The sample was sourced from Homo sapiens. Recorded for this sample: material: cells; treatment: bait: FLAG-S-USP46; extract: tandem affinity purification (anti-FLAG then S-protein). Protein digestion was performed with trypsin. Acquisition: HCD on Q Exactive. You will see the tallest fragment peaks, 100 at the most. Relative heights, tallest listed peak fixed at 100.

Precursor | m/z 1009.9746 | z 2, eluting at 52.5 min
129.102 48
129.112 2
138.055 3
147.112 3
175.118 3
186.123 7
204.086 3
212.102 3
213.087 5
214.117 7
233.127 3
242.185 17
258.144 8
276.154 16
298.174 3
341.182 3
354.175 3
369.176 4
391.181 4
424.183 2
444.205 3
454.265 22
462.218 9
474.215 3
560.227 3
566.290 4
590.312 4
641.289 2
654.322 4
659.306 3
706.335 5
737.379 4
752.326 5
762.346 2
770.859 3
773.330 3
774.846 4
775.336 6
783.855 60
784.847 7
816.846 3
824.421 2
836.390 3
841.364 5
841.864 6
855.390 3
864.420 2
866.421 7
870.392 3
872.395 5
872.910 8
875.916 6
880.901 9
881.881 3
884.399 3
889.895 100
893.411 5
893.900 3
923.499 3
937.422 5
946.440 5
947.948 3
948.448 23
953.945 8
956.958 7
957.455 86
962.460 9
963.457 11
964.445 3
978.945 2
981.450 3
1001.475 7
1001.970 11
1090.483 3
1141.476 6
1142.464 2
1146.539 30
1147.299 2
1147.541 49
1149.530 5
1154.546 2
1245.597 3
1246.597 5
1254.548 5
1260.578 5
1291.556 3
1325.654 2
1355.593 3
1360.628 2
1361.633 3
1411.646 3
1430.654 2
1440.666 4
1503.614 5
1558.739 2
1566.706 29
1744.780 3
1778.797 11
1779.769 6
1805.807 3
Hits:
- NVSAGTQDVPSPPSDYVER at M+1 [about even]
Peak assignments: 1147.541 y10 isotope; 1146.539 y10; 963.457 y8 isotope; 962.460 y8; 214.117 b2; 186.123 a2; 1246.597 y11 isotope; 872.395 b9; 566.290 y4; 175.118 y1; 1245.597 y11; 855.390 b9-NH3; 354.175 b4-H2O; 893.900 y17-H2O^2+; 773.330 b8; 1361.633 y12 isotope; 641.289 b7-NH3; 129.112 imm R; 1360.628 y12